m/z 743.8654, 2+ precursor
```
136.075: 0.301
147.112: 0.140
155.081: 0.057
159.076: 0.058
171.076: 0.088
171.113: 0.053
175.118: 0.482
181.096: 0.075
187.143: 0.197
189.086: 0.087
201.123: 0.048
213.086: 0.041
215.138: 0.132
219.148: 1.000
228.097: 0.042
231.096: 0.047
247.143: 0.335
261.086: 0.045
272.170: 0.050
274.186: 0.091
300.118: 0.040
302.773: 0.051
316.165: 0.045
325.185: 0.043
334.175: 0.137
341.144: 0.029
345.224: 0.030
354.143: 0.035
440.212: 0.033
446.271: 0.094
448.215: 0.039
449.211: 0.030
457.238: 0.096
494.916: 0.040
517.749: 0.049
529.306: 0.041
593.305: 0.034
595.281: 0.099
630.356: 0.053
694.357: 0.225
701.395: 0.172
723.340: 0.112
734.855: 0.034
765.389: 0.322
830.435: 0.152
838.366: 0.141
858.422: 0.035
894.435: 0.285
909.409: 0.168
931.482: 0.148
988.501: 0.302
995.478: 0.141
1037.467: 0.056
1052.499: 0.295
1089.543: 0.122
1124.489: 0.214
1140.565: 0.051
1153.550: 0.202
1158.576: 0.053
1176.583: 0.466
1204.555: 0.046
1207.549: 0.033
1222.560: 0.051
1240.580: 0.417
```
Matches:
* FVSTGTEATM(+15.99)TAVR (high, 99%)
Chemical formula: C62H103N17O23S
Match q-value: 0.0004
Measured neutral mass: 1485.716 Da
Order not shown by the fragments: F1-V2, T6-E7
Assigned peaks: int(TG) 159.076, int(ST-H2O) 171.076, int(AV) 171.113, y1 175.118, int(ST) 189.086, int(TE-H2O) 213.086, a2 219.148, int(TE) 231.096, b2 247.143, y2 274.186, b3-H2O 316.165, b3 334.175, y3 345.224, y4 446.271, y10-H2O^2 517.749, y5-CH4SO 529.306, y5 593.305, y6-CH4SO 630.356, y6 694.357, y7-CH4SO 701.395, parent-H2O^2 734.855, y7 765.389, y8-CH4SO 830.435, y9-CH4SO 931.482, y10-CH4SO 988.501, y9 995.478, y10 1052.499, y11-CH4SO 1089.543, b11-H2O 1124.489, y11 1153.550, y12-CH4SO 1176.583, y12-H2O 1222.560, y12 1240.580

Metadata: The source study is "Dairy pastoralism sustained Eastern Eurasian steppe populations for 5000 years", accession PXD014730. Conditions of this sample: organism: Homo sapiens (ancient); material: dental calculus; extract: demineralized, SP3 protein extraction. The sample was digested using trypsin. Instrument for these spectra: Q Exactive.